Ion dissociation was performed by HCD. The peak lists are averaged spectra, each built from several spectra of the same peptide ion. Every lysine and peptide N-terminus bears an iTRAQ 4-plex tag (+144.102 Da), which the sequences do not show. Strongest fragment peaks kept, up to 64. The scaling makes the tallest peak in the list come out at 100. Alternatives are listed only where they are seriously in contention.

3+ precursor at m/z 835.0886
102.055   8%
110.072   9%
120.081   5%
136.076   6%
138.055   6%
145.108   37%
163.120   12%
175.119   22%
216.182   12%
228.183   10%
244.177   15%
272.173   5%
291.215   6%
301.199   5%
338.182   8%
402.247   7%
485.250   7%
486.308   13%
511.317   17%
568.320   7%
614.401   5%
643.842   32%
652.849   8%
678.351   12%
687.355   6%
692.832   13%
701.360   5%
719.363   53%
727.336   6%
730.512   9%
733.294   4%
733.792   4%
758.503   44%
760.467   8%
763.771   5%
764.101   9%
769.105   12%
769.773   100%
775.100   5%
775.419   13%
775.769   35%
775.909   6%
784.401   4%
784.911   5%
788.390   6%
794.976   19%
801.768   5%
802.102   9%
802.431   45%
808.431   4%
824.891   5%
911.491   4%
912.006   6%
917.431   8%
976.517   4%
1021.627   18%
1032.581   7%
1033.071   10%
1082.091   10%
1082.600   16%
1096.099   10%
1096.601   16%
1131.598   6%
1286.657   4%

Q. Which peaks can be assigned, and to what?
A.
y1 175.119
y2 338.182
y3 485.250
y5 719.363
y9++ 692.832
b1 244.177
b3 486.308
b4 758.503
y6-H3PO4 788.390
y7-H3PO4 917.431
y9-H3PO4++ 643.842
y10-H3PO4++ 727.336
b7-H3PO4 1021.627
b7-H3PO4++ 511.317
b10-H3PO4++ 760.467
a1 216.182
a4 730.512
p-H3PO4+++ 802.431
int EK 402.247
Imm-E 102.055
Imm-H 110.072
Imm-F 120.081
Imm-Y 136.076
tag ion 145.108

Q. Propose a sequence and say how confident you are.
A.
* VLEKPPS[Phospho]PKES[Phospho]PHFYR	near certain